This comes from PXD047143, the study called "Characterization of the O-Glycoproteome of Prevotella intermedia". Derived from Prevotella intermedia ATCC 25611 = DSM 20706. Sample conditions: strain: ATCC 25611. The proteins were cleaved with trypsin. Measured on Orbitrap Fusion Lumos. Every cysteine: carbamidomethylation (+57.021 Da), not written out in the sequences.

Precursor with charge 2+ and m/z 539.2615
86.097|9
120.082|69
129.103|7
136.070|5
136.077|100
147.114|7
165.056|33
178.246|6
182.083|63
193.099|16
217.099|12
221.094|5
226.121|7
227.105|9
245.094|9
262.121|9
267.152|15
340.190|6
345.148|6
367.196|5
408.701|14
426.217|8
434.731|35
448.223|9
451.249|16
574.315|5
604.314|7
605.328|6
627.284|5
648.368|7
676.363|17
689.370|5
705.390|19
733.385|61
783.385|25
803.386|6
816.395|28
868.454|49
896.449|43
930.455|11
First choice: FFRPQGYY
Match probability: 99%
Chemical formula: C54H68N12O12 | Mass error: +0.4 ppm | Matched intensity: 70% | Stretches of unproven order: P4-Q5
Explained peaks: 136.077 immonium Y | 120.082 immonium F | 182.083 y1 | 733.385 b6 | 868.454 a7 | 896.449 b7 | 783.385 y6 | 705.390 a6 | 676.363 b5 | 193.099 GY-CO internal | 451.249 b3 | 267.152 a2 | 930.455 y7 | 648.368 a5 | 226.121 PQ internal | 345.148 y2 | 367.196 b6++ | 627.284 y5 | 221.094 GY internal